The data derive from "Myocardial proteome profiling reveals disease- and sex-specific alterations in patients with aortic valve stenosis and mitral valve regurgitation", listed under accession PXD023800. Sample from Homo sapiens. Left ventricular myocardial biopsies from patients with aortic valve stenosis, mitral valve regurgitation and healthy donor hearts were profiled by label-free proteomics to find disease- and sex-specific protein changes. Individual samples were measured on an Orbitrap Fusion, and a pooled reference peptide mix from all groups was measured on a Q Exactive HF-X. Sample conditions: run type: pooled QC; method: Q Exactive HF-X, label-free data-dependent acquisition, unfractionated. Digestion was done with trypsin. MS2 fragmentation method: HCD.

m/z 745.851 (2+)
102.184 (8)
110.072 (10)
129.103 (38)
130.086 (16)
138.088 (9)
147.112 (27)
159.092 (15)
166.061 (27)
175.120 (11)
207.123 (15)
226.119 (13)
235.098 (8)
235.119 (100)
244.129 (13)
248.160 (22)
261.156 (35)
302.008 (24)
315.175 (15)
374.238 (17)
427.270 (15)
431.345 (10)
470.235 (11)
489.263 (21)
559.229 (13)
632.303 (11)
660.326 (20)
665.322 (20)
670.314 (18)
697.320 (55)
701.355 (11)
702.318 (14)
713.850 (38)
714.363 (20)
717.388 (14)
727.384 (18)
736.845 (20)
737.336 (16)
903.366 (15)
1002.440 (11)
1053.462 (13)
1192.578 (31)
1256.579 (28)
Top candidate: PHM(ox)QTYEVDLNK
Reliability: 99%
Mods: oxidation on M3
Elemental formula: C64H99N17O22S
Theoretical neutral mass: 1489.6871 Da
Share of listed intensity explained: 65%
Bond coverage: 8 of 11
From protein: Succinate dehydrogenase [ubiquinone] iron-sulfur subunit, mitochondrial (SDHB, P21912)
Location: 56-67
Precursor neutral mass: 1489.687 Da
Identified fragments:
* 110.072 = immonium H
* 129.103 = y1-H2O
* 130.086 = y1-NH3
* 147.112 = y1
* 207.123 = a2
* 235.119 = b2
* 244.129 = y2-NH3
* 261.156 = y2
* 374.238 = y3
* 489.263 = y4
* 559.229 = b9^2+
* 665.322 = y11-CH4SO^2+
* 697.320 = y11^2+
* 713.850 = p-CH4SO^2+
* 717.388 = y6
* 736.845 = p-H2O^2+
* 737.336 = p-NH3^2+
* 903.366 = b7
* 1002.440 = b8
* 1053.462 = b9-CH4SO
* 1192.578 = y10-CH4SO
* 1256.579 = y10